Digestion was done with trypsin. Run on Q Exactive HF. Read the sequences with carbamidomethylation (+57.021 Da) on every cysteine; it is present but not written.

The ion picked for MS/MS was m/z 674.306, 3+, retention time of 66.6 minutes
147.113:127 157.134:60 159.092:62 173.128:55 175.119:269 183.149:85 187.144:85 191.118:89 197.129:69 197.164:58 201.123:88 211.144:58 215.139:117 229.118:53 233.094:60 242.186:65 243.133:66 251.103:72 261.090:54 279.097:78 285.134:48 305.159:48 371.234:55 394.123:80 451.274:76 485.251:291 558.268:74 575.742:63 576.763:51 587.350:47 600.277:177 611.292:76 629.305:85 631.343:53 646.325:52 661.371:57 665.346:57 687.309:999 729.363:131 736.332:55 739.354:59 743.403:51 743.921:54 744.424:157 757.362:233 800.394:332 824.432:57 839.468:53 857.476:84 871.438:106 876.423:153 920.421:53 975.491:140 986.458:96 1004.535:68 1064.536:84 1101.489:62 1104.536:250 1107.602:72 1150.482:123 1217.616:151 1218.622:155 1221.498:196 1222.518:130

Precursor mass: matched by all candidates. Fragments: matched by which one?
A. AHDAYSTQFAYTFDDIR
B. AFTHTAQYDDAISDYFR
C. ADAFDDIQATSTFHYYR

B, i.e. AFTHTAQYDDAISDYFR.

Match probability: 99%
Interpreted peaks: 173.128 -> int IS-CO | 175.119 -> y1+ | 191.118 -> a2+ | 201.123 -> int IS | 251.103 -> int YD-CO | 279.097 -> int YD | 305.159 -> y2-NH3+ | 394.123 -> int YDD | 485.251 -> y3+ | 558.268 -> b5+ | 575.742 -> b10++ | 600.277 -> y4+ | 611.292 -> b6-H2O+ | 629.305 -> b6+ | 687.309 -> y5+ | 729.363 -> a7+ | 739.354 -> b7-H2O+ | 757.362 -> b7+ | 800.394 -> y6+ | 871.438 -> y7+ | 920.421 -> b8+ | 986.458 -> y8+ | 1101.489 -> y9+ | 1150.482 -> b10+